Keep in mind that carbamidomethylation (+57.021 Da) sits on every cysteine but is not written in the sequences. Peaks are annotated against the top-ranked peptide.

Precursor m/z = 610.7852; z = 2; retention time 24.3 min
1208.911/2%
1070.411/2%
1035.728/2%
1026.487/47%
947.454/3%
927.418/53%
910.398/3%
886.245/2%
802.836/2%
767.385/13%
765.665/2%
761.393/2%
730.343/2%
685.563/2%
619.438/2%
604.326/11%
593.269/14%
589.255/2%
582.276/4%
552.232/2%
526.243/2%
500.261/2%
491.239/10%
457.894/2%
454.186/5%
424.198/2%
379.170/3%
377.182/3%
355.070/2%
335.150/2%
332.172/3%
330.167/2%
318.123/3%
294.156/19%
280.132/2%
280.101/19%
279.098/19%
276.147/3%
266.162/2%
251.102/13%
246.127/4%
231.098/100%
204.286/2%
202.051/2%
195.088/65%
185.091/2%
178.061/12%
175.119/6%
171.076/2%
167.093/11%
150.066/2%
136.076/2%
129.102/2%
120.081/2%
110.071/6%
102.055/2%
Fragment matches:
175.12  y1 +R
335.15  y2 +C
491.24  y4 +GV
604.33  y5 +L
767.39  y6 +Y
927.42  y7 +C
1026.49  y8 +V
582.28  y9^2 +H
195.09  b2 +GH
294.16  b3 +V
454.19  b4 +C
318.12  y2-NH3
910.40  y7-NH3
276.15  b3-H2O
167.09  a2
266.16  a3
110.07  imm H
136.08  imm Y
Proposed sequence: GHVCYLGVCR
Reliability: 99%
Modified residues: only the fixed ones; Elemental formula: C51H81N17O14S2; Error: -2.6 ppm; Matched intensity: 52%; Precursor neutral mass: 1219.556 Da

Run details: Experimental condition: run type: standard. Fragmentation | HCD. Sample: chemically synthesised peptides.